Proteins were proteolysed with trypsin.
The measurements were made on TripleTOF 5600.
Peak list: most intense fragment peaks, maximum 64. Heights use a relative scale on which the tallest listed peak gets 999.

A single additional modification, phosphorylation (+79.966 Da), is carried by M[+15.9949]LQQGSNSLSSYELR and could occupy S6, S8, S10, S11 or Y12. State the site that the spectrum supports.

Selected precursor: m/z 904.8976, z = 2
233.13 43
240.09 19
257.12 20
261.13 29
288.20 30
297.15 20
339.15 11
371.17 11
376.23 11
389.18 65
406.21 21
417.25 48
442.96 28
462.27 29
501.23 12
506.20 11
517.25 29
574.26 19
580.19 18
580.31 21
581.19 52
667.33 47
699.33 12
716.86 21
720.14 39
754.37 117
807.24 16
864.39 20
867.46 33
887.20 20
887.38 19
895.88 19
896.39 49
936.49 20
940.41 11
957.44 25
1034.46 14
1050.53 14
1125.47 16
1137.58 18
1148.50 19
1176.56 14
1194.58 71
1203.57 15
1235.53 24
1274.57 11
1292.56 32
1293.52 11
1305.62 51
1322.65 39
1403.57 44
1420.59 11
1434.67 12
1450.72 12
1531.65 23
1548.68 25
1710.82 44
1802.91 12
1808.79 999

The modification is on S8: M[+15.9949]LQQGSNS[+79.9663]LSSYELR. Judged by y8 at 1034.46 and y9 at 1148.50, the fit is to S8 and not to S6. The ion evidence from y6 at 754.37 and y7 at 867.46 matches a modified S8 and not a modification on S10. Modification at S8 explains y5 at 667.33, y6 at 754.37 and y7 at 867.46; modification at S11 does not.

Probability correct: 99%
Ions assigned: 288.20 y2 | 417.25 y3 | 580.31 y4 | 667.33 y5 | 754.37 y6 | 867.46 y7 | 1034.46 y8 | 1148.50 y9 | 1235.53 y10 | 1292.56 y11 | 1420.59 y12 | 1548.68 y13 | 261.13 b2 | 389.18 b3 | 517.25 b4 | 574.26 b5 | 936.49 y8-98 | 1050.53 y9-98 | 1194.58 y11-98 | 1322.65 y12-98 | 1403.57 y12-17 | 1450.72 y13-98 | 1531.65 y13-17 | 371.17 b3-18 | 957.44 b9-98 | 233.13 a2 | 895.88 parent-18^2+ | 896.39 parent-17^2+ | 1808.79 parent